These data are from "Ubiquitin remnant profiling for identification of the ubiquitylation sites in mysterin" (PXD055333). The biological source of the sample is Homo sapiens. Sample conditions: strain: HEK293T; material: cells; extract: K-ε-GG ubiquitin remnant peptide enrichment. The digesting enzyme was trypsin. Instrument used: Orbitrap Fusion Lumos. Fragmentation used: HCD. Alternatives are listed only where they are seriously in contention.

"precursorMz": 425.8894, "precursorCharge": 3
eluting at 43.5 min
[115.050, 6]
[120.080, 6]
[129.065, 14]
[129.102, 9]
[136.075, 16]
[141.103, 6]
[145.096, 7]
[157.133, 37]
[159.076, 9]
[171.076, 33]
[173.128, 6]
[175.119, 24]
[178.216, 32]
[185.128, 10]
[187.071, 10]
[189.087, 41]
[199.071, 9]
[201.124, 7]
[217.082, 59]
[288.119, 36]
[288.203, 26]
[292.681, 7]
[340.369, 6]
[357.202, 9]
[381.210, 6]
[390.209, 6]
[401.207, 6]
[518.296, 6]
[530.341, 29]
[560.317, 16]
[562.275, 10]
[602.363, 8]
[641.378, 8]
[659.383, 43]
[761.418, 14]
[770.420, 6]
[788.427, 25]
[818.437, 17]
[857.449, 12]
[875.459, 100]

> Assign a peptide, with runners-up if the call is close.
{"TDAISEEK[+114.0429]LR": "99%"}

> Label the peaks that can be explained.
175.12: y1
288.20: y2
530.34: y3
659.38: y4
788.43: y5
875.46: y6
217.08: b2
288.12: b3
401.21: b4
641.38: y4-H2O
770.42: y5-H2O
857.45: y6-H2O
199.07: b2-H2O
189.09: a2
157.13: int. AI-CO
159.08: int. DA-CO
173.13: int. IS-CO
185.13: int. AI
187.07: int. DA
201.12: int. IS

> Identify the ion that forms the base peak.
At m/z 875.459: y6, corresponding to the last 6 residues (SEEKLR), charge 1+.

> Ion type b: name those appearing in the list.
b2, b3 and b4.